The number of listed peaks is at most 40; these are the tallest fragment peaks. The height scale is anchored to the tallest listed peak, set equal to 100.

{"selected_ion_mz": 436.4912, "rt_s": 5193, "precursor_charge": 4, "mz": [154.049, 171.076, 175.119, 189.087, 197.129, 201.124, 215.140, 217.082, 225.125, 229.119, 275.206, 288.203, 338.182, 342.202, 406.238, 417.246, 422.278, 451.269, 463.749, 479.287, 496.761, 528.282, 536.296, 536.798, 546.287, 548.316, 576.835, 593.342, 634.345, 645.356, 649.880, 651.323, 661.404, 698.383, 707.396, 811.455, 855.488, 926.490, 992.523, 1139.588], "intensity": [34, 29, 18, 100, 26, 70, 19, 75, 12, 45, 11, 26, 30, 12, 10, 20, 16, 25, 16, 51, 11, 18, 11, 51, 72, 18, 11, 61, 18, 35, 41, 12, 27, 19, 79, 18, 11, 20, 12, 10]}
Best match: SEIDLLDIRHEFKK [0.99]
Modified residues: none
Formula: C78H127N21O24
Error: -0.3 ppm
Share of listed intensity explained: 49%
Bonds covered: 9 of 13
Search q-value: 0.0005
Protein match: Annexin A3 (Anxa3, O35639)
Location: 280-293
Species: Mus musculus
Marked peaks: 189.087 = a_2, 217.082 = b_2, 229.119 = internal ID, 275.206 = y_2, 342.202 = internal IDL, 422.278 = y_3, 479.287 = y_7^2, 528.282 = b_9^2, 536.296 = internal IRHE, 536.798 = y_8^2, 593.342 = y_9^2, 649.880 = y_10^2, 698.383 = y_11-18^2, 707.396 = y_11^2
Further peaks fit a co-eluting peptide: ISHLPLVEELR (3+, m/z 435.92): 175.119 = y_1, 201.124 = b_2, 288.203 = y_2, 338.182 = b_3, 417.246 = y_3, 451.269 = b_4, 546.287 = y_4, 548.316 = b_5, 645.356 = y_5, 661.404 = b_6, 855.488 = y_7

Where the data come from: The sample was sourced from Mus musculus. Protein cleavage by trypsin. Spectra were acquired by HCD fragmentation; the instrument was Orbitrap Exploris 480.